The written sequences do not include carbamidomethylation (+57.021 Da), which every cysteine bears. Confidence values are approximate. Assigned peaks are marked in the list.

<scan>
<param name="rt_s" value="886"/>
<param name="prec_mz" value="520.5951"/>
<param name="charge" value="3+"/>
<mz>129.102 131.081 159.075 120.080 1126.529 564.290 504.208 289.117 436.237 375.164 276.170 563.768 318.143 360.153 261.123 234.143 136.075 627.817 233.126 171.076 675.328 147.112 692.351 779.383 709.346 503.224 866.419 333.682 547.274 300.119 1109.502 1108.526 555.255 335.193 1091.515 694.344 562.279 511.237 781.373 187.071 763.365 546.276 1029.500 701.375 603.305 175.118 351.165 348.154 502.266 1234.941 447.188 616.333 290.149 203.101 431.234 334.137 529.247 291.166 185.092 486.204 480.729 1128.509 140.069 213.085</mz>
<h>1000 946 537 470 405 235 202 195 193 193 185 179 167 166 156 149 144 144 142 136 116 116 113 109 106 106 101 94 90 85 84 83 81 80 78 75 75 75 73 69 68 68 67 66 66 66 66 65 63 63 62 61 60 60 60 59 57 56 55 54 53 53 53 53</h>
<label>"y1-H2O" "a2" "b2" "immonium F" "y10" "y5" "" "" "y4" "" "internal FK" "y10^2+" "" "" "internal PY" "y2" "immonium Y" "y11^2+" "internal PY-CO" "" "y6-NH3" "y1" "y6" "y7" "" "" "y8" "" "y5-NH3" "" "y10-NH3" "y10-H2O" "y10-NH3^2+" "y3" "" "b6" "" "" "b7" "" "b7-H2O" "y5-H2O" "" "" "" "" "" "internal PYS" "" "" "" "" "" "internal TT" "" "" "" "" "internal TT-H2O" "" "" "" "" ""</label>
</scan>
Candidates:
- SAFKPYSSQQTTSK: confident, 99%
Modifications: none
Chemical formula: C68H106N18O24
Error: +0.5 ppm
Share of listed intensity explained: 69%
Bonds covered: 11 of 13
Protein: Serine/threonine-protein kinase sel-5 (sel-5, G5ECQ3)
Protein's organism: Caenorhabditis elegans
Measured neutral mass: 1558.763 Da
Order not shown by the fragments: S1-A2, P5-Y6

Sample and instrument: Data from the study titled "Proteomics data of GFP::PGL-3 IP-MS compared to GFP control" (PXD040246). Taxon: Caenorhabditis elegans. Sample conditions: material: embryos; treatment: heat stress (26 °C); extract: GFP-Trap immunoprecipitation. The proteins had been digested by trypsin. Mass spectrometer: Orbitrap Exploris 480. Fragmentation method: HCD.